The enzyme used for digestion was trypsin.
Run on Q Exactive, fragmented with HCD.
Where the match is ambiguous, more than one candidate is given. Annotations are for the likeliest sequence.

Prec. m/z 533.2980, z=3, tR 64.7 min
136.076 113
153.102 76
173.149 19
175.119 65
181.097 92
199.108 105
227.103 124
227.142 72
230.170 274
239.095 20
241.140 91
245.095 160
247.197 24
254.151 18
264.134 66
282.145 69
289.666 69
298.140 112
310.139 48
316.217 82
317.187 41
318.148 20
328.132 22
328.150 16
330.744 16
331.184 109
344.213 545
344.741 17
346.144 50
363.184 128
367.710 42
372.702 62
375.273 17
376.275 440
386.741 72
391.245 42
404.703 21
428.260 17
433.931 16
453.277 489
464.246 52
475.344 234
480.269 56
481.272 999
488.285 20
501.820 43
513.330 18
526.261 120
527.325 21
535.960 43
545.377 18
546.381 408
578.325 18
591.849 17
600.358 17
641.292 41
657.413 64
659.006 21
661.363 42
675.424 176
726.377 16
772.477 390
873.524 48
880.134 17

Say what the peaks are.
376.275 = y(1) +K(+229.16) | 475.344 = y(2) +V | 546.381 = y(3) +A | 675.424 = y(4) +E | 772.477 = y(5) +P | 386.741 = y(5)++ | 873.524 = y(6) +T | 344.213 = b(1) +(+229.16)-N | 481.272 = b(2) +H | 241.140 = b(2)++ | 578.325 = b(3) +P | 289.666 = b(3)++ | 363.184 = b(4)++ +M(+15.99) | 657.413 = y(4)-H2O | 428.260 = y(6)-H2O++ | 464.246 = b(2)-NH3 | 661.363 = b(4)-CH4SO | 404.703 = b(5)-H2O++ | 316.217 = a(1) | 453.277 = a(2) | 181.097 = int. TP-H2O | 199.108 = int. TP | 227.103 = int. PE | 245.095 = int. PM(+15.99) | 298.140 = int. PEA | 310.139 = int. TPE-H2O | 328.132 = int. PM(+15.99)T-H2O | 328.150 = int. TPE | 346.144 = int. PM(+15.99)T | 230.170 = tag ion

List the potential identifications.
1. (+229.16)-NHPM(+15.99)TPEAVK(+229.16)	secure

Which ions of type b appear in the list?
b1, b2, b3 and b4.